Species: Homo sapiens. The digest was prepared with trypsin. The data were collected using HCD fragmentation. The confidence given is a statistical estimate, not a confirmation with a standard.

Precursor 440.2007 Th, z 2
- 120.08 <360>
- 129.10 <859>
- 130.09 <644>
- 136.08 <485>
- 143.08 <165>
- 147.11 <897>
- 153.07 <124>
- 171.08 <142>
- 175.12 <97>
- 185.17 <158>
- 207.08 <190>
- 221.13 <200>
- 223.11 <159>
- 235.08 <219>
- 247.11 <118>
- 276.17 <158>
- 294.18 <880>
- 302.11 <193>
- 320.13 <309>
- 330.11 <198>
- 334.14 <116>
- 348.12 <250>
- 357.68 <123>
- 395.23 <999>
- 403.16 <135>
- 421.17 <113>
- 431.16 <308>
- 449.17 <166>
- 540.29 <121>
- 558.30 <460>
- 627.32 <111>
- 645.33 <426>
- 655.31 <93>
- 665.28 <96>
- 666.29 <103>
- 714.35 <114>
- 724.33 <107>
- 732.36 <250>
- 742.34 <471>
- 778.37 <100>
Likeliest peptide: M[Oxidation]SSYTFK
Confidence in the match: firm
Calculated mass: 878.3844 Da; Precursor mass error: +2.8 ppm; Backbone bonds with an ion: 6 of 6; Source protein: Methyl-CpG-binding domain protein 3-like 1 (MBD3L1, Q8WWY6); Observed mass: 878.387 Da; Order taken from the database: none
Assignments:
- 120.08 <360> = imm(F)
- 129.10 <859> = y1-H2O
- 130.09 <644> = y1-NH3
- 136.08 <485> = imm(Y)
- 143.08 <165> = unassigned
- 147.11 <897> = y1
- 153.07 <124> = unassigned
- 171.08 <142> = b2-CH4SO
- 175.12 <97> = unassigned
- 185.17 <158> = unassigned
- 207.08 <190> = a2
- 221.13 <200> = unassigned
- 223.11 <159> = unassigned
- 235.08 <219> = b2
- 247.11 <118> = unassigned
- 276.17 <158> = y2-H2O
- 294.18 <880> = y2
- 302.11 <193> = unassigned
- 320.13 <309> = unassigned
- 330.11 <198> = unassigned
- 334.14 <116> = unassigned
- 348.12 <250> = unassigned
- 357.68 <123> = y6-H2O^2
- 395.23 <999> = y3
- 403.16 <135> = unassigned
- 421.17 <113> = b4-CH4SO
- 431.16 <308> = unassigned
- 449.17 <166> = unassigned
- 540.29 <121> = y4-H2O
- 558.30 <460> = y4
- 627.32 <111> = y5-H2O
- 645.33 <426> = y5
- 655.31 <93> = unassigned
- 665.28 <96> = unassigned
- 666.29 <103> = unassigned
- 714.35 <114> = y6-H2O
- 724.33 <107> = unassigned
- 732.36 <250> = y6
- 742.34 <471> = unassigned
- 778.37 <100> = unassigned